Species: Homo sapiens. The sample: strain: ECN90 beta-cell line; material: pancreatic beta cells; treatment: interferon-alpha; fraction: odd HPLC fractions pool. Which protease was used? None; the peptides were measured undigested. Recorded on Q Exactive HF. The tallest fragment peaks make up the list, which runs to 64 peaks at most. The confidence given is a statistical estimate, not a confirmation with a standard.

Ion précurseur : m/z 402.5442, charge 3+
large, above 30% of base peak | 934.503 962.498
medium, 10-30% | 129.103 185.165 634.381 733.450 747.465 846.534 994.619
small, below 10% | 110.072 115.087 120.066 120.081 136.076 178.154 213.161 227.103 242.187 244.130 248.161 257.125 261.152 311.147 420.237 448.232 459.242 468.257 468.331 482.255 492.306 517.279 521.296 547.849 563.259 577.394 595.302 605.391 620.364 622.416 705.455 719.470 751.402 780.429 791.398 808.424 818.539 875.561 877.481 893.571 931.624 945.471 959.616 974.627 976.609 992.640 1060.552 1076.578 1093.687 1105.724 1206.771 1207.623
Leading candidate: RAYGFRGPGPQ (99%)
Mods: none
Molecular formula: C54H80N18O14
Calculated monoisotopic mass: 1204.6101 Da
Error: +0.5 ppm
Matched intensity: 44%
Bonds covered: 5 of 10
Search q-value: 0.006
Species: Homo sapiens
Observed mass: 1204.611 Da
Order not shown by the fragments: R1-G4, P8-G9, P10-Q11
Peak identities: 962.498 b9 | 934.503 a9 | 808.424 b7 | 791.398 b7-NH3 | 751.402 b6 | 244.130 y2 | 945.471 b9-NH3 | 120.081 imm F | 227.103 y2-NH3 | 780.429 a7 | 448.232 b4 | 136.076 imm Y | 420.237 a4 | 595.302 b5
Probable second peptide in the scan: LVVRHQLLKT (3+, m/z 402.93): 120.066 y1 | 213.161 b2 | 248.161 y2 | 468.331 b4 | 605.391 b5 | 733.450 b6 | 846.534 b7 | 959.616 b8 | 994.619 y8 | 1093.687 y9